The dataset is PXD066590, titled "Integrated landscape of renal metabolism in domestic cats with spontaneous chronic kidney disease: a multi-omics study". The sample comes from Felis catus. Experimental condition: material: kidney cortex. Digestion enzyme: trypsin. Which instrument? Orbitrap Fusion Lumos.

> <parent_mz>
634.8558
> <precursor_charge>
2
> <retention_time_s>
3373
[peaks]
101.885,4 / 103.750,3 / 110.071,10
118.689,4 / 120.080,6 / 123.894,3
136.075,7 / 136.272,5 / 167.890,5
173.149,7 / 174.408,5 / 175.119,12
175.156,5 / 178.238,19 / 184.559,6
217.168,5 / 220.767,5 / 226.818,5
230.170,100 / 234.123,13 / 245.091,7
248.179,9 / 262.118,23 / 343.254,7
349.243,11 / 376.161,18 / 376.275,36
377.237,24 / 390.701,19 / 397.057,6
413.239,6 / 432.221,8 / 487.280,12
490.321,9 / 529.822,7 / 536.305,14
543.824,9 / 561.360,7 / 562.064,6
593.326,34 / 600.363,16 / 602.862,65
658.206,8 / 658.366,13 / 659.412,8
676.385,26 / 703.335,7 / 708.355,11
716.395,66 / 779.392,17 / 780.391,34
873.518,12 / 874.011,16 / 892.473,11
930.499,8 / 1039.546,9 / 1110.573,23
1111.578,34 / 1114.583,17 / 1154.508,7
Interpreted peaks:
m/z 120.080: imm. F
m/z 230.170: intact tag
m/z 349.243: a1
m/z 376.275: y1
m/z 377.237: b1
m/z 490.321: b2
m/z 536.305: y2
m/z 561.360: b3
m/z 593.326: y3
m/z 676.385: b4
m/z 708.355: y4
m/z 779.392: y5
m/z 892.473: y6
Peptide matches:
  [+229.1629]-FIADGC[+57.0215]K[+229.1629] (prob. 0.99)
Monoisotopic mass: 1267.7000 Da; Precursor error: -2.4 ppm; Share of listed intensity explained: 34%; From protein: BAR/IMD domain containing adaptor protein 2 like 1 (BAIAP2L1, A0ABI7WAD5); Protein positions: 177-183; Neutral mass: 1267.697 Da; Order not shown by the fragments: none